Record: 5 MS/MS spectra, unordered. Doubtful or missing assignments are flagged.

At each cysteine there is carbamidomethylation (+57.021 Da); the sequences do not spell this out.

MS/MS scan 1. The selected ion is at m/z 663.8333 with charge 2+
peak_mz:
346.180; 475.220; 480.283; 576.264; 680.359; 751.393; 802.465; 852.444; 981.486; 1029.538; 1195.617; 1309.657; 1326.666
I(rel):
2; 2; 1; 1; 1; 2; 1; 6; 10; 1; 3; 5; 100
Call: MK[hydroxyisobutyryl]ETAEAYLGK - probable
Modifications: hydroxyisobutyrylation on K2
Matched intensity: 21%
Protein's organism: Mus musculus
Measured neutral mass: 1325.652 Da
Assigned peaks: 346.180 [b2], 475.220 [b3], 480.283 [y4], 576.264 [b4], 680.359 [y6], 751.393 [y7], 852.444 [y8], 981.486 [y9], 1195.617 [y10]

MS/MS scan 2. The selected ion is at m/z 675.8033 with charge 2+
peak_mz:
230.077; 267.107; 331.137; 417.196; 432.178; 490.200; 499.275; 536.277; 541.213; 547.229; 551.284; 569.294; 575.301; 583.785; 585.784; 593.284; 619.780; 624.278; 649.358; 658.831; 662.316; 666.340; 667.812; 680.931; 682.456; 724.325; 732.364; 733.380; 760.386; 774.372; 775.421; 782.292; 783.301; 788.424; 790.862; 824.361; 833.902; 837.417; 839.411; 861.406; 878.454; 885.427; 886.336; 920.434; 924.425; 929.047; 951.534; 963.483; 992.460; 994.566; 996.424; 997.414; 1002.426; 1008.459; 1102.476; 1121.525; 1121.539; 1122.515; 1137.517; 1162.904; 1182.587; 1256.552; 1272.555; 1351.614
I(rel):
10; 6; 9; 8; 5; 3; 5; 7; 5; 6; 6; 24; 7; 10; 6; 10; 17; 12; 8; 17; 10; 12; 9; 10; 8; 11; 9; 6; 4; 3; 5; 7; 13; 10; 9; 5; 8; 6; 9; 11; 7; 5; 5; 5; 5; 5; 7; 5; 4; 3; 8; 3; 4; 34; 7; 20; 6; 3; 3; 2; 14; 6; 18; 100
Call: NDLM[Oxidation]EYAK[hydroxyisobutyryl]QH - probable
Modifications: oxidation on M4 and hydroxyisobutyrylation on K8
Matched intensity: 20%
Protein's organism: Mus musculus
Measured neutral mass: 1349.592 Da
Specificity: one end was not made by the enzyme
Assigned peaks: 230.077 [b2], 267.107 [y2-NH3], 490.200 [b4], 569.294 [y4], 732.364 [y5], 782.292 [b6], 861.406 [y6], 1008.459 [y7], 1121.525 [y8]

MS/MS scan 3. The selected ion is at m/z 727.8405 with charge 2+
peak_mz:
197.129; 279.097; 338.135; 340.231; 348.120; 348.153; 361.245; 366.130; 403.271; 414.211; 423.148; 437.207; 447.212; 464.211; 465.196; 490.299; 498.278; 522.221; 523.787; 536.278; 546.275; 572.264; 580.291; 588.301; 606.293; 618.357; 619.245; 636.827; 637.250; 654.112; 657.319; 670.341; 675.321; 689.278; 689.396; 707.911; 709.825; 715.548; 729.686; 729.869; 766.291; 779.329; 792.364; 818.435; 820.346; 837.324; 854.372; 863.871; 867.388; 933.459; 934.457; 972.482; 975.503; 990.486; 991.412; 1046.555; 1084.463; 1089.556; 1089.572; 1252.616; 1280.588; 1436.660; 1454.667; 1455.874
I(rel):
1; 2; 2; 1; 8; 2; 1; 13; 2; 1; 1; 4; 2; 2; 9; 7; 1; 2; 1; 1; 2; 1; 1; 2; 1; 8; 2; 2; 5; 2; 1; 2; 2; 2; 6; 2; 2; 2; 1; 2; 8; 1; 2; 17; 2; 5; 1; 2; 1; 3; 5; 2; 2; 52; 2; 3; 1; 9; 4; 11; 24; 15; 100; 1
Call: DSYVGDEARSK[Lactyl]R - probable
Modifications: lactylation on K11
Matched intensity: 47%
Protein's organism: Mus musculus
Measured neutral mass: 1453.666 Da
Assigned peaks: 338.135 [a3], 348.120 [b3-H2O], 366.130 [b3], 465.196 [b4], 522.221 [b5], 536.278 [y9-H2O++], 618.357 [y4], 619.245 [b6-H2O], 637.250 [b6], 670.341 [y11++], 689.396 [y5], 766.291 [b7], 818.435 [y6], 837.324 [b8], 933.459 [y7], 972.482 [y8-H2O], 990.486 [y8], 1089.572 [y9], 1252.616 [y10], 1280.588 [b11]

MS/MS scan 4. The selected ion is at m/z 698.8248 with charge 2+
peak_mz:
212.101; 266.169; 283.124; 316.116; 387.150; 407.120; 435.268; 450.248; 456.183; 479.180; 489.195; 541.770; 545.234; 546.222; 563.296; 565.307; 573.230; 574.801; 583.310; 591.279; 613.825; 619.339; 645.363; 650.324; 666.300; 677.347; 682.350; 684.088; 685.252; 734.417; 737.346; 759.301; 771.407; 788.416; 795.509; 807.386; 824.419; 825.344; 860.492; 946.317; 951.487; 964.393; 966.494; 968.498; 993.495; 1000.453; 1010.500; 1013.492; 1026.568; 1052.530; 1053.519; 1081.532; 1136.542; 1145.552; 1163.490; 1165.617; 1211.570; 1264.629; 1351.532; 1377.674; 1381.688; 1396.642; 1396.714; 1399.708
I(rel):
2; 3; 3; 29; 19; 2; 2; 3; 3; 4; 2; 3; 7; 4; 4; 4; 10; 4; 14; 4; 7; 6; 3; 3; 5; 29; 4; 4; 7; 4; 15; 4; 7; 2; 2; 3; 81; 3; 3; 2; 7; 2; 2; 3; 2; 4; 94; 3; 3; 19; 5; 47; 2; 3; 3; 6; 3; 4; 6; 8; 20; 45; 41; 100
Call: DAEAWFNEK[Lactyl]SK - possible / DAEAWFNEKSK[Lactyl] - unlikely
Localization is not certain.
Protein's organism: Homo sapiens
Measured neutral mass: 1395.635 Da
Assigned peaks, taking the likeliest candidate: 316.116 [b3], 387.150 [b4], 545.234 [a5], 563.296 [y4], 573.230 [b5], 591.279 [int(FNEK[Lactyl])], 677.347 [y5], 807.386 [y6-NH3], 824.419 [y6], 1010.500 [y7], 1081.532 [y8], 1163.490 [b9], 1396.642 [precursor]

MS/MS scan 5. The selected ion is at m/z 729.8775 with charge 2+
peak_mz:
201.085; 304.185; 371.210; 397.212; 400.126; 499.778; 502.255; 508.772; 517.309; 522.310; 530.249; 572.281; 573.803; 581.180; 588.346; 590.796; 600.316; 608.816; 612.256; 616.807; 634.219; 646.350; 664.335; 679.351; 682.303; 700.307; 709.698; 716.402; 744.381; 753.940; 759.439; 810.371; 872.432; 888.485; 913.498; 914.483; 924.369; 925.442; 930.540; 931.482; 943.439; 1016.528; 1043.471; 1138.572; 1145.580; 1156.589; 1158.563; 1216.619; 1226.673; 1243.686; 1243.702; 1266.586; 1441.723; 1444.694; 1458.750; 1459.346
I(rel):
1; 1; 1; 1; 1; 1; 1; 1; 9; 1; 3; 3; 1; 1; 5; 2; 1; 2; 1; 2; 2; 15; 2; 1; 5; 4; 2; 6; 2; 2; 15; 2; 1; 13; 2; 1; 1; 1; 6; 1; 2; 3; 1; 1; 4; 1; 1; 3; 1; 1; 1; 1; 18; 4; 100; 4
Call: ELAEQELEK[hydroxyisobutyryl]QR - probable
Modifications: hydroxyisobutyrylation on K9
Matched intensity: 65%
Protein's organism: Mus musculus
Measured neutral mass: 1457.740 Da
Assigned peaks: 371.210 [y5-H2O++], 508.772 [y7++], 517.309 [y3], 608.816 [y9++], 646.350 [y4], 682.303 [b6-H2O], 700.307 [b6], 759.439 [y5], 888.485 [y6], 1016.528 [y7], 1138.572 [b9-H2O], 1145.580 [y8], 1156.589 [b9], 1216.619 [y9], 1458.750 [precursor]

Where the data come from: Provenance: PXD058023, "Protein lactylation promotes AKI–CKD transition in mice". Organism(s): Mus musculus. Enzymatic digestion was performed using trypsin. Instrument used: timsTOF Pro. These are deconvoluted peaks, so an ion of higher charge, the precursor included, can appear at its 1+ m/z.